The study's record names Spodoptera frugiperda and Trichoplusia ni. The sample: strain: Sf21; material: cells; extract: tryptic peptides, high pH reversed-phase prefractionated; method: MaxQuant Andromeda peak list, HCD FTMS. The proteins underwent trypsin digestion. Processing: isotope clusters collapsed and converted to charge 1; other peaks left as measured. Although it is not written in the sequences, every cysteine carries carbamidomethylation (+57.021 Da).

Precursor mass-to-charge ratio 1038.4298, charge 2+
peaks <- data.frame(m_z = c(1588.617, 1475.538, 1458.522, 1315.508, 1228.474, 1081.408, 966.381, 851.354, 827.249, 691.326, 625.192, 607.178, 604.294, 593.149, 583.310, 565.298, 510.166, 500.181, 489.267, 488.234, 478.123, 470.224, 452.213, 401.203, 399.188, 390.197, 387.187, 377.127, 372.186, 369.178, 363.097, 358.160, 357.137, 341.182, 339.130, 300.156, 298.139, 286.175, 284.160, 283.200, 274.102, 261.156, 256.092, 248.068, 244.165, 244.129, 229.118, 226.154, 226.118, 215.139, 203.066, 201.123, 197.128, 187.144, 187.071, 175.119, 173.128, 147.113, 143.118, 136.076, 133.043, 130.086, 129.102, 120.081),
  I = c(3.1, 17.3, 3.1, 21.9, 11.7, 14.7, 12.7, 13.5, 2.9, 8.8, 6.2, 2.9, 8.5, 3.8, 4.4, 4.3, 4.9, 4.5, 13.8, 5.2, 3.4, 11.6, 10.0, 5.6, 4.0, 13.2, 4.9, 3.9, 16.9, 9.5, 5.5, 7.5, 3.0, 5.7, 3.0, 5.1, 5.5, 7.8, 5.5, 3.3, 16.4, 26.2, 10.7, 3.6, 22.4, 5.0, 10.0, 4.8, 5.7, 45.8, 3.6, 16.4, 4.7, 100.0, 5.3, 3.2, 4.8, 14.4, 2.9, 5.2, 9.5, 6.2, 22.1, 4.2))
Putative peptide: TIADSLCSFDDCSDVENK
Confidence: 99%
Not ruled out: none
Precursor error: -0.4 ppm; Intensity explained: 80%; Cleavages seen: 16 of 17; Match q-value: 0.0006; Residues whose order the peaks leave open: T1-I2
Peaks accounted for:
mz,ion
147.113,y1
261.156,y2
390.197,y3
489.267,y4
604.294,y5
691.326,y6
851.354,y7
966.381,y8
1081.408,y9
1228.474,y10
1315.508,y11
1475.538,y12
1588.617,y13
215.139,b2
286.175,b3
401.203,b4
488.234,b5
129.102,y1-H2O
130.086,y1-NH3
244.129,y2-NH3
372.186,y3-H2O
1458.522,y12-NH3
197.128,b2-H2O
470.224,b5-H2O
583.310,b6-H2O
187.144,a2
173.128,internal-SL-CO
187.071,internal-AD
201.123,internal-SL
203.066,internal-DS
229.118,internal-VE
248.068,internal-CS
256.092,internal-ADS-H2O
274.102,internal-ADS
300.156,internal-IAD
363.097,internal-DCS
387.187,internal-IADS
478.123,internal-DDCS
510.166,internal-CSFD
120.081,imm F
133.043,imm C(cam)